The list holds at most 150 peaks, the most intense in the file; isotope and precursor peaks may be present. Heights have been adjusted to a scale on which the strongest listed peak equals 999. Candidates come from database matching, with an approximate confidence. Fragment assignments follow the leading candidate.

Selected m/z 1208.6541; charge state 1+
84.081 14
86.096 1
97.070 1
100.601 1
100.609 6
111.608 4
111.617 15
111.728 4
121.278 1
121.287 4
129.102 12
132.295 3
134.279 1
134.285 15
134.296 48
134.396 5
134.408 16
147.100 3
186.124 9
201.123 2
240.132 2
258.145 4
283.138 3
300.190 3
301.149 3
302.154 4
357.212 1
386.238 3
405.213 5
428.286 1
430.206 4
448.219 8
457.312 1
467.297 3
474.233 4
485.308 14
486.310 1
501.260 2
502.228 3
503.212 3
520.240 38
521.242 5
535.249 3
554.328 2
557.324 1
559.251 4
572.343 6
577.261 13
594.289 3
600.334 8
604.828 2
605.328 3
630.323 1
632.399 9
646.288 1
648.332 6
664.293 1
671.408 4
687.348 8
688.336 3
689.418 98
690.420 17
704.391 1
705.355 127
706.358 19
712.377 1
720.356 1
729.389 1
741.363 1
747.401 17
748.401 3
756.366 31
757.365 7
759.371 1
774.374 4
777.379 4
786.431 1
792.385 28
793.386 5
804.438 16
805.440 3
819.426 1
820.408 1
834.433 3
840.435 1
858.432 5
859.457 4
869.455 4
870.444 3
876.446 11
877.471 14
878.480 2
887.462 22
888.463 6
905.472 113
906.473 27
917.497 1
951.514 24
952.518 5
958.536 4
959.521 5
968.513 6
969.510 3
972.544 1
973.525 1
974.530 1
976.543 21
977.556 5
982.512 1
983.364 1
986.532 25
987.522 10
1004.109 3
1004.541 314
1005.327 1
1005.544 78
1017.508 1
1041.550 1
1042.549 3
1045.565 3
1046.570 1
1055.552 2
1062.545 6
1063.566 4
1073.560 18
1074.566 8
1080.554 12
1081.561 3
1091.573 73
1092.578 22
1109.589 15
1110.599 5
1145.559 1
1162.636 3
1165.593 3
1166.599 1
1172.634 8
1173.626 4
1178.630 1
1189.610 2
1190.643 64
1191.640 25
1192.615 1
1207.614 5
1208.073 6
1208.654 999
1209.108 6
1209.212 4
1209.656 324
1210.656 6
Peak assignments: 632.399 [y6], 689.418 [y7 +G], 804.438 [y8 +D], 951.514 [y9 +F], 1080.554 [y10 +E], 258.145 [b2 +KE], 405.213 [b3 +F], 520.240 [b4 +D], 577.261 [b5 +G], 705.355 [b6 +K], 792.385 [b7 +S], 905.472 [b8 +L], 1004.541 [b9 +V], 1091.573 [b10 +S], 671.408 [y7-H2O], 786.431 [y8-H2O], 1062.545 [y10-H2O], 559.251 [b5-H2O], 687.348 [b6-H2O], 774.374 [b7-H2O], 887.462 [b8-H2O], 986.532 [b9-H2O], 987.522 [b9-NH3], 1073.560 [b10-H2O], 877.471 [a8], 976.543 [a9], 1190.643 [precursor-H2O], 1208.654 [precursor], 186.124 [int(GK)], 201.123 [int(SL)], 300.190 [int(SLV)], 301.149 [int(DGK)], 386.238 [int(GKSL)], 428.286 [int(KSLV)], 448.219 [int(FDGK)], 84.081 [K-NH3 immonium], 86.096 [L/I immonium], 521.242 [b4 M+1], 690.420 [y7 M+1], 706.358 [b6 M+1], 793.386 [b7 M+1], 805.440 [y8 M+1], 878.480 [a8 M+1], 888.463 [b8-H2O M+1], 906.473 [b8 M+1], 952.518 [y9 M+1], 1005.544 [b9 M+1], 1074.566 [b10-H2O M+1], 1081.561 [y10 M+1], 1092.578 [b10 M+1], 1191.640 [precursor-H2O M+1], 1209.656 [precursor M+1], 1210.656 [precursor M+2]
Top candidate: KEFDGKSLVSV [very strong, 99%]
PTMs: none
Formula: C54H89N13O18
Calculated mass: 1207.6449 Da
Bond coverage: 10 of 10
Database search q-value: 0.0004
Measured neutral mass: 1207.647 Da

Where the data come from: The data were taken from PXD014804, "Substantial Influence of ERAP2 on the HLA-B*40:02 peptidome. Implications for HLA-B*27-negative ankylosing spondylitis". Source species: Homo sapiens. Recorded for this sample: strain: HMy2.C1R transfected with HLA-B*40:02; material: B lymphoblastoid cells; extract: HLA class I-bound peptides (W6/32 immunoaffinity, acid elution). Prep note: protease digestion skipped. How were the spectra acquired? On Q Exactive, using HCD.